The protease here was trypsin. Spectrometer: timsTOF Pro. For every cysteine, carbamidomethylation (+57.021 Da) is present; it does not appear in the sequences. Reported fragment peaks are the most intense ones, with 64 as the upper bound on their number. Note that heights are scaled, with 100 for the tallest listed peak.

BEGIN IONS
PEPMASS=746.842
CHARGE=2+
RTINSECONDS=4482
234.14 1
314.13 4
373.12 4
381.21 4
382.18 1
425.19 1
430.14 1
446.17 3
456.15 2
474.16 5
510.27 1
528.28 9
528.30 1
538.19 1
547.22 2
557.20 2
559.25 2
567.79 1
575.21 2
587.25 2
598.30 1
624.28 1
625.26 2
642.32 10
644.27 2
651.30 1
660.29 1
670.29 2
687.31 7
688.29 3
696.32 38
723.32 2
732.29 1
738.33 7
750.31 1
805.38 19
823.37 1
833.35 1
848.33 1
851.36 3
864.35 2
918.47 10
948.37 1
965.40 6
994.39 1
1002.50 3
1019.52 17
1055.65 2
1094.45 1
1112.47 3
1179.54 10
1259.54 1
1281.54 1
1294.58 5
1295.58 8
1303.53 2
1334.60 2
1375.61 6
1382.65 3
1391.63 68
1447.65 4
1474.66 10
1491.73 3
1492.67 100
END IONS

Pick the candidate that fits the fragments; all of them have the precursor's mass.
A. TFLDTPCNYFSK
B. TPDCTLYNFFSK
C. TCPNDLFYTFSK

Answer B: TPDCTLYNFFSK. Matching b and y ions: 6 for A, 20 for B and 6 for C.

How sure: high, 99%
Identified fragments:
- 234.14: y(2)
- 314.13: b(3)
- 373.12: int(PDC)
- 381.21: y(3)
- 446.17: a(4)
- 456.15: b(4)-H2O
- 474.16: b(4)
- 510.27: y(8)++
- 528.28: y(4)
- 547.22: a(5)
- 557.20: b(5)-H2O
- 575.21: b(5)
- 587.25: int(PDCTL)
- 642.32: y(5)
- 670.29: b(6)-H2O
- 687.31: y(11)-H2O++
- 688.29: b(6)
- 696.32: y(11)++
- 738.33: prec-NH3++
- 750.31: int(PDCTLY)
- 805.38: y(6)
- 823.37: a(7)
- 833.35: b(7)-H2O
- 851.36: b(7)
- 918.47: y(7)
- 948.37: b(8)-NH3
- 965.40: b(8)
- 1002.50: y(8)-NH3
- 1019.52: y(8)
- 1094.45: b(9)-H2O
- 1112.47: b(9)
- 1179.54: y(9)
- 1259.54: b(10)
- 1294.58: y(10)
- 1391.63: y(11)
- 1492.67: prec